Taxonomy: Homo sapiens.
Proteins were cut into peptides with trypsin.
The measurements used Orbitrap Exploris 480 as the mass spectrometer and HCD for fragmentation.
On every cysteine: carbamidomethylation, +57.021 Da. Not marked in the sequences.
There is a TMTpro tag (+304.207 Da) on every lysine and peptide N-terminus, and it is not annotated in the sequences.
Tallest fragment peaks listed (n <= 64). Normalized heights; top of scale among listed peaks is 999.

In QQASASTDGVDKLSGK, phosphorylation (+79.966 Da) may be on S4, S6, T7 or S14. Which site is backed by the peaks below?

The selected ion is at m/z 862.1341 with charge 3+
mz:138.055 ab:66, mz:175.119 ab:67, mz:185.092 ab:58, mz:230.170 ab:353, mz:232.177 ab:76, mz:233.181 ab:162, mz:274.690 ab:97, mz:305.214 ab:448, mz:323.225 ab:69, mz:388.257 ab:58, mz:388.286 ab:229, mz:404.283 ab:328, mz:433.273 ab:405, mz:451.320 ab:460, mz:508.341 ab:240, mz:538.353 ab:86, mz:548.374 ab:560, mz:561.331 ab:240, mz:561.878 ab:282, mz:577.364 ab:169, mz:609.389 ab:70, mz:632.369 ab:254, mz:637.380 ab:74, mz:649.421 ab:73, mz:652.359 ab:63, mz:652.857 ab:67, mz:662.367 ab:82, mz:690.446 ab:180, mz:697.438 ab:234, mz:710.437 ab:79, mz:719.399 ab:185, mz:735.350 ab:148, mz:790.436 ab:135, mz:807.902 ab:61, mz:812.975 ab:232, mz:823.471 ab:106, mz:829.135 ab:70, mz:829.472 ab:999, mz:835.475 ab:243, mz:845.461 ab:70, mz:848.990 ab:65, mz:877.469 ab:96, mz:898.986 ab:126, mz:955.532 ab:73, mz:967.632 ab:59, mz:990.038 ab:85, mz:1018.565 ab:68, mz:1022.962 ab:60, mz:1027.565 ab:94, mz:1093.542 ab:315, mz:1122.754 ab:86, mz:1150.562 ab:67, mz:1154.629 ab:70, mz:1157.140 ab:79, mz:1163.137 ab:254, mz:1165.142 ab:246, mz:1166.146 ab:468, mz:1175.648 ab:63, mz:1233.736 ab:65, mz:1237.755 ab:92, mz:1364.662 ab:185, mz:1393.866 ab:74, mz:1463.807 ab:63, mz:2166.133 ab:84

The site is S14, that is, QQASASTDGVDKLS(+79.97)GK. S14 fits b12++ at 898.986, b8 at 1093.542 and b11 at 1364.662; the alternative, T7, fails to. Supporting ion data: b12++ at 898.986, b8 at 1093.542 and b11 at 1364.662. Fit: S14, not S6. For b4 at 719.399, b8 at 1093.542 and b11 at 1364.662, S14 gives a match and placement on S4 gives none.

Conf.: 99%
Peak assignments:
305.214	tag ion
433.273	b1
451.320	y1
508.341	y2
561.331	b2
561.878	y5-H3PO4++
577.364	y3-H3PO4
632.369	b3
690.446	y4-H3PO4
697.438	y8-H3PO4++
719.399	b4
790.436	b5
829.472	precursor-H3PO4+++
845.461	y10-H2O++
848.990	y11-H3PO4++
877.469	b6
898.986	b12++
955.532	b13++
990.038	b14-H3PO4++
1027.565	y15-H3PO4++
1093.542	b8
1122.754	y5-H3PO4
1150.562	b9
1364.662	b11
1393.866	y8-H3PO4